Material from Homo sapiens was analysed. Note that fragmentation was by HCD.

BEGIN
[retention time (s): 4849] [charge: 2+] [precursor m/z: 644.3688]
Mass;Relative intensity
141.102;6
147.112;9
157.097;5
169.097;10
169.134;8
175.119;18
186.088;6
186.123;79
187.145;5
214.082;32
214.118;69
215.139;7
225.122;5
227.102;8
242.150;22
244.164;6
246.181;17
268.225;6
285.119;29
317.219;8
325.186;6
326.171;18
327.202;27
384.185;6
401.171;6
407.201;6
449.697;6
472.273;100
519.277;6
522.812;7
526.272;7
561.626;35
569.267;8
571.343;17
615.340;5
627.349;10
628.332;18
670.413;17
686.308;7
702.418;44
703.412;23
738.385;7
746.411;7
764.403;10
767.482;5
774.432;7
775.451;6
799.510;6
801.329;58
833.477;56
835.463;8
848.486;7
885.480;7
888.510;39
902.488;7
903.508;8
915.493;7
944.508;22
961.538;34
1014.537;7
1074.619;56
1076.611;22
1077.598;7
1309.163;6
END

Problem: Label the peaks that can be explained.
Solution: 147.11 y(1) +K, 246.18 y(2) +V, 472.27 y(4) +PE, 571.34 y(5) +V, 670.41 y(6) +V, 833.48 y(7) +Y, 961.54 y(8) +Q, 1074.62 y(9) +L, 214.12 b(2) +NV, 327.20 b(3) +L, 944.51 y(8)-NH3, 186.12 a(2), 227.10 int PE, 242.15 int LQ, 326.17 int VPE

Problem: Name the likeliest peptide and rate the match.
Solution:
* NVLQYVVPEVK: 0.99